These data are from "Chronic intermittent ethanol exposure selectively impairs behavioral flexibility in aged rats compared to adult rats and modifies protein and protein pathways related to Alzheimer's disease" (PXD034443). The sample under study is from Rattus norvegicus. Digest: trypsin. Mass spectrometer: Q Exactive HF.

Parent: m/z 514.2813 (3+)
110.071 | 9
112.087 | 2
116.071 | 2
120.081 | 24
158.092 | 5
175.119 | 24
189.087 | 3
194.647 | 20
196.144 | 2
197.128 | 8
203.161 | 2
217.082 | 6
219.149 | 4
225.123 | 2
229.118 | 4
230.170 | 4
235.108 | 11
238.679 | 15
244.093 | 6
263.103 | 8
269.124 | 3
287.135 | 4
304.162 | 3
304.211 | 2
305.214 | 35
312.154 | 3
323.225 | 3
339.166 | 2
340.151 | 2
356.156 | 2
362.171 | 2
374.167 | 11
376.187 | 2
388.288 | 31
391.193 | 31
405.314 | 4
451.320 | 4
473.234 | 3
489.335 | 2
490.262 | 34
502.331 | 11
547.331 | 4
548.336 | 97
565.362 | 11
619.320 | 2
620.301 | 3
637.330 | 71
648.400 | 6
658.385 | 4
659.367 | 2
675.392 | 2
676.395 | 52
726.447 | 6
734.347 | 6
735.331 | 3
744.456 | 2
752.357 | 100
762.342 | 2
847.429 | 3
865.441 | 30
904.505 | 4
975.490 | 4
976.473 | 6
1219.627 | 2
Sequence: K(tmtpro)DQLDFVSER
How sure: moderate, 75%
Next best: (tmtpro)-KDQLDFVSER (very weak, 20%)
Positional isomers that this scan does not fully resolve.
Protein: Dmx-like 2 (Dmxl2, F1M3W5)
Location: 1922-1931
Protein's organism: Rattus norvegicus
Annotated peaks (first sequence): 752.357 = y6 | 548.336 = b2 | 637.330 = y5 | 676.395 = b3 | 305.214 = whole tag | 490.262 = y4 | 391.193 = y3 | 865.441 = y7 | 120.081 = immonium F | 175.119 = y1 | 374.167 = y3-17 | 235.108 = int(DF-28) | 263.103 = int(DF) | 244.093 = int(DQ) | 217.082 = int(SE) | 648.400 = a3 | 734.347 = y6-18 | 976.473 = y8-17 | 158.092 = y1-17 | 658.385 = b3-18 | 904.505 = b5 | 405.314 = a1 | 287.135 = y2-17 | 975.490 = y8-18 | 229.118 = int(LD) | 304.162 = y2 | 473.234 = y4-17 | 735.331 = y6-17 | 189.087 = int(SE-28) | 847.429 = y7-18 | 620.301 = y5-17 | 376.187 = int(LDF) | 619.320 = y5-18 | 362.171 = int(DFV) | 659.367 = b3-17 | 112.087 = immonium R-17